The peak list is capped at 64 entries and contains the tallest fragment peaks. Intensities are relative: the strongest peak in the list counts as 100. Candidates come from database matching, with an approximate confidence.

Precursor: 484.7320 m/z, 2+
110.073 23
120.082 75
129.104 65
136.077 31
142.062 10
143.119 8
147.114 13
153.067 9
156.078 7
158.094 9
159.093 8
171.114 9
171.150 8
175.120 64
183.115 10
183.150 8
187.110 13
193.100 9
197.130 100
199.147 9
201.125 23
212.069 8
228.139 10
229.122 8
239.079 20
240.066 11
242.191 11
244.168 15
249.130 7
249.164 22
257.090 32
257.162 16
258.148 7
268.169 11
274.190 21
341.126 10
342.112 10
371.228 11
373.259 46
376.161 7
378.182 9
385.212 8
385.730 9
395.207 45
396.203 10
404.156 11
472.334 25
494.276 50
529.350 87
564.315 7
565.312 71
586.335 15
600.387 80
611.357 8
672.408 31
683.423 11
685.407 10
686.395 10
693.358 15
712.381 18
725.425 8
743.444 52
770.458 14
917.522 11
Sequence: [Formyl]-NNFAVGYR
ID confidence: 85%
Other contenders: other (confidence 15%)
Elemental formula: C43H61N13O13
Monoisotopic mass: 967.4512 Da
Mass error: -1.8 ppm
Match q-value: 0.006
Organism: Homo sapiens
Observed mass: 967.449 Da
Order not fixed by the main ion series: N1-N2, G6-Y7
Fragment assignments:
175.120 → y1 +R
395.207 → y3 +GY
494.276 → y4 +V
565.312 → y5 +A
712.381 → y6 +F
257.090 → b2 +[Formyl]-NN
404.156 → b3 +F
158.094 → y1-NH3
378.182 → y3-NH3
239.079 → b2-H2O
240.066 → b2-NH3
376.161 → a3
120.082 → immonium F
136.077 → immonium Y

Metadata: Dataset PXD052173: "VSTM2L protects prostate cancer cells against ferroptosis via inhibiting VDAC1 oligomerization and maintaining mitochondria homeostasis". Species sampled: Homo sapiens. The sample: strain: LNCaP; material: cells; health: prostate cancer; genotype: overexpression of Flag-VDAC1; treatment: anti-Flag pull-down of VDAC1; extract: anti-Flag immunoprecipitate, gel bands. Digestion: trypsin. Instrument used: Q Exactive HF. Fragmentation used: HCD.